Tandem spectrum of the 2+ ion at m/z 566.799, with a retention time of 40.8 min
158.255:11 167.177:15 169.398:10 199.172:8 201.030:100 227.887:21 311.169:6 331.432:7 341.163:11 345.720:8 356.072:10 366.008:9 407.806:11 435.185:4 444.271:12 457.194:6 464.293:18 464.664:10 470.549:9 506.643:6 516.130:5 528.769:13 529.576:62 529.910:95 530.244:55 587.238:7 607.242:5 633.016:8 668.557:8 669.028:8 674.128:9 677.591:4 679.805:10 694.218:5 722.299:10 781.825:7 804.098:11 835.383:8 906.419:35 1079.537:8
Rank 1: LIALEQ[Deamidated]DMAK (confidence 50%); alternatively none of these (confidence 50%)
Observed mass: 1131.583 Da
Marked peaks: y(6) (722.299), y(7) +L (835.383), y(8) +A (906.419)

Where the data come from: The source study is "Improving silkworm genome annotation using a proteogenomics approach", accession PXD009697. This one is from Bombyx mori. Peptides were produced with trypsin as the protease. The measurements were made on LTQ Orbitrap.